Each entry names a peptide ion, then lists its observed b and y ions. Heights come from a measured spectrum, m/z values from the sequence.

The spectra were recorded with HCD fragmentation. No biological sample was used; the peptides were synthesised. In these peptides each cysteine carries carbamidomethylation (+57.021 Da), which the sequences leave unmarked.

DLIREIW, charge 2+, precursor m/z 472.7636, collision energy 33
[
205.0972 | 3086 (y1);
229.1183 | 1595 (b2);
318.1812 | 319 (y2);
498.3035 | 958 (b4);
603.3250 | 2979 (y4);
627.3461 | 6382 (b5);
716.4090 | 10000 (y5);
740.4301 | 4043 (b6)
]

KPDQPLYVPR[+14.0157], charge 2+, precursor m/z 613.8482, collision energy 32
[
189.1346 | 1899 (y1);
226.1550 | 2600 (b2);
286.1874 | 2200 (y2);
341.1819 | 1801 (b3);
385.2558 | 1200 (y3);
469.2405 | 1300 (b4);
548.3191 | 1200 (y4);
549.8007 | 2500 (y9^2+);
661.4032 | 900 (y5);
758.4559 | 10000 (y6);
886.5145 | 3799 (y7);
941.5091 | 600 (b8);
1001.5414 | 3401 (y8);
1098.5942 | 4800 (y9)
]

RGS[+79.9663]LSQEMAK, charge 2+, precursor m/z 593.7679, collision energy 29
[
147.1128 | 10000 (y1);
214.1299 | 1600 (b2);
218.1499 | 5898 (y2);
349.1904 | 4199 (y3);
381.1282 | 700 (b3);
419.6764 | 1801 (b7^2+);
478.2330 | 1700 (y4);
693.3236 | 1200 (y6);
709.3029 | 1600 (b6);
806.4077 | 2700 (y7);
838.3455 | 8301 (b7);
969.3860 | 5000 (b8);
1040.4231 | 4600 (b9)
]

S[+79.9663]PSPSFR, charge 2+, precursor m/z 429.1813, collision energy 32
[
175.1190 | 1100 (y1);
253.6397 | 2100 (y4^2+);
265.0584 | 1000 (b2);
322.1874 | 600 (y2);
345.6821 | 500 (y6^2+);
352.0904 | 200 (b3);
409.2194 | 2400 (y3);
506.2722 | 10000 (y4);
593.3042 | 2200 (y5);
690.3569 | 700 (y6)
]

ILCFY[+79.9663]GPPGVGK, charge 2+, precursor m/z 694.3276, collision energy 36
[
147.1128 | 1700 (y1);
204.1343 | 5898 (y2);
227.1754 | 7300 (b2);
303.2027 | 1200 (y3);
360.2242 | 2000 (y4);
387.2061 | 2500 (b3);
457.2769 | 5098 (y5);
501.2282 | 1200 (y9^2+);
554.3297 | 10000 (y6);
581.2436 | 2300 (y10^2+);
611.3511 | 8799 (y7);
854.3808 | 7900 (y8);
1001.4492 | 6099 (y9);
1161.4799 | 2500 (y10);
1274.5640 | 400 (y11)
]